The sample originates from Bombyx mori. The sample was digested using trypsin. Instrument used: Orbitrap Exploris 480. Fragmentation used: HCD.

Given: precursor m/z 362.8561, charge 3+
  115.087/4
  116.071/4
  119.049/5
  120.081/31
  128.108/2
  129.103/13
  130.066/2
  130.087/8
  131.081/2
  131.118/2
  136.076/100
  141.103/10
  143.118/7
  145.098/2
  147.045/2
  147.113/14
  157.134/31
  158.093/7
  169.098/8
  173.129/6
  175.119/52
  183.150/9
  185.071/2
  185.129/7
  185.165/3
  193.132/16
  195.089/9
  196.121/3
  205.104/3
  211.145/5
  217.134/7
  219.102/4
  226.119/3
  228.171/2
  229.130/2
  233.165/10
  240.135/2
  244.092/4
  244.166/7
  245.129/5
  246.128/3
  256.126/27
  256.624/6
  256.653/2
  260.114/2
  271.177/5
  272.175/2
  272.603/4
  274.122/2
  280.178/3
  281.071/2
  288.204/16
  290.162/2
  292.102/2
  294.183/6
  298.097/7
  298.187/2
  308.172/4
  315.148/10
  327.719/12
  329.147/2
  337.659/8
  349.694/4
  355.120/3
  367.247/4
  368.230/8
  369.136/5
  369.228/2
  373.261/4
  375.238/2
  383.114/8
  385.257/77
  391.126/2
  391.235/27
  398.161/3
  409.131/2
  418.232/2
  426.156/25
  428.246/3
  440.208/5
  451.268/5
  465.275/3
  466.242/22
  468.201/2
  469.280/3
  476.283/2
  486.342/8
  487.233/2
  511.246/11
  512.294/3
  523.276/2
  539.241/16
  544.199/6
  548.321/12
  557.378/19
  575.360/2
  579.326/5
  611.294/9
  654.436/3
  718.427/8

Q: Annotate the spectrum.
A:
136.076 imm(Y)
158.093 y1-NH3
175.119 y1
183.150 PL-CO internal
185.071 b3^2+
193.132 y3^2+
195.089 HG internal
211.145 PL internal
271.177 y2-NH3
288.204 y2
298.097 C(+57.02)H internal
308.172 HGI internal
355.120 C(+57.02)HG internal
367.247 y3-H2O
368.230 y3-NH3
369.136 b3
385.257 y3
398.161 a4
426.156 b4
428.246 y7^2+
468.201 C(+57.02)HGI internal
511.246 a5
539.241 b5
548.321 y4
718.427 y6

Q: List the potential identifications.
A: AC(+57.02)HGIYPLR
Probability: 99%

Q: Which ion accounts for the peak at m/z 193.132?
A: At m/z 193.132 the ion is y3^2+, which denotes the last 3 residues (PLR), charge 2+.

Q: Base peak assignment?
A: That's imm(Y) at m/z 136.076, in other words the immonium ion of tyrosine.

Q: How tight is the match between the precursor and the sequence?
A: The theoretical value, m/z 362.8553, yields a relative error of +2.2 ppm.